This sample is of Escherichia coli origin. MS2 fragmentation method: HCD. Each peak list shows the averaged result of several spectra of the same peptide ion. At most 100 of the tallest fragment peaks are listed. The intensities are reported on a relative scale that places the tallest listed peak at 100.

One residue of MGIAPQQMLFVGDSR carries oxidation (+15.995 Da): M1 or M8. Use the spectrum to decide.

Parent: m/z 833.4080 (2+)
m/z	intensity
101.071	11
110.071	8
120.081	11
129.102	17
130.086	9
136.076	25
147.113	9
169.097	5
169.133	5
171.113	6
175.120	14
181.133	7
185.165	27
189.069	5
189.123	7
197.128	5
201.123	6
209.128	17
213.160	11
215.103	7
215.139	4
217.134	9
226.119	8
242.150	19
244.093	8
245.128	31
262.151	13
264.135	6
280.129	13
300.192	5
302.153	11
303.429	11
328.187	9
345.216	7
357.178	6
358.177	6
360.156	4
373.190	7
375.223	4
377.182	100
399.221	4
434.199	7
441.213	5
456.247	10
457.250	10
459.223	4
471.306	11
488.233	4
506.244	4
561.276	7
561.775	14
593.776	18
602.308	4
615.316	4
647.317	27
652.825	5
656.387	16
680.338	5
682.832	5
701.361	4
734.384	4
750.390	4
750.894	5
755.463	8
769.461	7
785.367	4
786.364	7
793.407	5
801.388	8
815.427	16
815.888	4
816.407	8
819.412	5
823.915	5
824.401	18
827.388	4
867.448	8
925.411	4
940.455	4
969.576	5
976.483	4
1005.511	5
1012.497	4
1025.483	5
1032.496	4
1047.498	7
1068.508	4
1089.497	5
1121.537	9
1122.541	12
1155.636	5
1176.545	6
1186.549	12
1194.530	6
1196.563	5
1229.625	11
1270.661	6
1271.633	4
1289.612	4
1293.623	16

The residue carrying it is M8: MGIAPQQM[+15.9949]LFVGDSR. M8 accounts for b3 at 302.153, y11 2+ at 647.317 and y11 at 1293.623, which M1 cannot do.

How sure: secure
Interpreted peaks:
175.120  y1
262.151  y2
377.182  y3
434.199  y4
680.338  y6
793.407  y7
940.455  y8
1068.508  y9
1196.563  y10
1293.623  y11
647.317  y11 2+
682.832  y12 2+
189.069  b2
302.153  b3
373.190  b4
245.128  y2-NH3
360.156  y3-NH3
1229.625  y11-CH4SO
615.316  y11-CH4SO 2+
1271.633  b12-H2O
824.401  precursor-H2O 2+
242.150  int. GIA
101.071  imm Q
120.081  imm F